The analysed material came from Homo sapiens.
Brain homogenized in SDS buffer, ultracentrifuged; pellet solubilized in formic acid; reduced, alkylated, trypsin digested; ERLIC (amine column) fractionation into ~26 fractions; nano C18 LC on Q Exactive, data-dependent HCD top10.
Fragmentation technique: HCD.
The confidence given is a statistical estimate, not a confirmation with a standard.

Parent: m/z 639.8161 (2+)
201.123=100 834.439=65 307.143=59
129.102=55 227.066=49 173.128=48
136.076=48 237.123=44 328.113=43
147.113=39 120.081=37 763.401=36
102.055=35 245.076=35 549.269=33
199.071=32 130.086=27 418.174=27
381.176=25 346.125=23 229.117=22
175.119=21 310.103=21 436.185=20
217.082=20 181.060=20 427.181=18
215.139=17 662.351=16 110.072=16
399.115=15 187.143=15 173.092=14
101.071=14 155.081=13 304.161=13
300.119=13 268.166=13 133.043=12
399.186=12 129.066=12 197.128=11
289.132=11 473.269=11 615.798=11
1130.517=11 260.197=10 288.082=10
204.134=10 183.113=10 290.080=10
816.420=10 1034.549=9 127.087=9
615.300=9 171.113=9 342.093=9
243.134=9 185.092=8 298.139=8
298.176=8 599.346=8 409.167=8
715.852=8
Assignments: 834.439 is y7, 307.143 is y2, 129.102 is y1-H2O, 227.066 is b2-H2O, 328.113 is b3-H2O, 147.113 is y1, 763.401 is y6, 102.055 is a1, 245.076 is b2, 549.269 is y4, 130.086 is y1-NH3, 418.174 is y3-H2O, 346.125 is b3, 436.185 is y3, 217.082 is a2, 427.181 is b4-H2O, 662.351 is y5, 133.043 is Imm-C(cam), 289.132 is y2-H2O, 816.420 is y7-H2O, 1034.549 is y9
Best candidate: EDTVATLLEC[+57.0215]K 0.99
Molecular formula: C53H91N13O21S
Mass error: +0.3 ppm
Share of listed intensity explained: 45%
Cleavages seen: 9 of 10
Observed mass: 1277.618 Da
Order not fixed by the main ion series: E1-D2